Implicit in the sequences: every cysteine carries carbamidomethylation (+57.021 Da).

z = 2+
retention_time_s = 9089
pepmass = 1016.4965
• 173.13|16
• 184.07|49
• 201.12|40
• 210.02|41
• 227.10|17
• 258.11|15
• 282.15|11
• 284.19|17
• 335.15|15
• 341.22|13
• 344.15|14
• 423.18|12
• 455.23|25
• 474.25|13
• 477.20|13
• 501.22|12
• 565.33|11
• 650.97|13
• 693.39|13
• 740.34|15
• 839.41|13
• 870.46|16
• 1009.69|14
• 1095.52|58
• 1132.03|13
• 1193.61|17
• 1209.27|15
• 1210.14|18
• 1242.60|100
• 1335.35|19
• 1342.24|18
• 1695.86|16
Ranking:
1. SILDDFVFGAQVLYECR, probability 0.90
PTMs: only the fixed ones | Molecular formula: C92H138N22O28S | Theoretical neutral mass: 2030.9772 Da | Precursor mass error: +0.6 ppm | Intensity explained: 45% | Bonds covered: 6 of 16 | Neutral mass: 2030.978 Da | Termini: one end was not made by the enzyme | Residues the ladder does not order: S1-I2, L3-V7, G9-Q11, L13-E15, C16-R17
Marked peaks: y2 = 335.15 | y5 = 740.34 | y6 = 839.41 | y9 = 1095.52 | y10 = 1242.60 | b2 = 201.12 | b11 = 1193.61 | a2 = 173.13 | internal QVL = 341.22 | internal LDD = 344.15 | internal DDFV = 477.20

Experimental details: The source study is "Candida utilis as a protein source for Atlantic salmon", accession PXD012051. Material from Salmo salar was analysed. Experimental condition: material: blood plasma. The protease here was trypsin. Instrument = Q Exactive.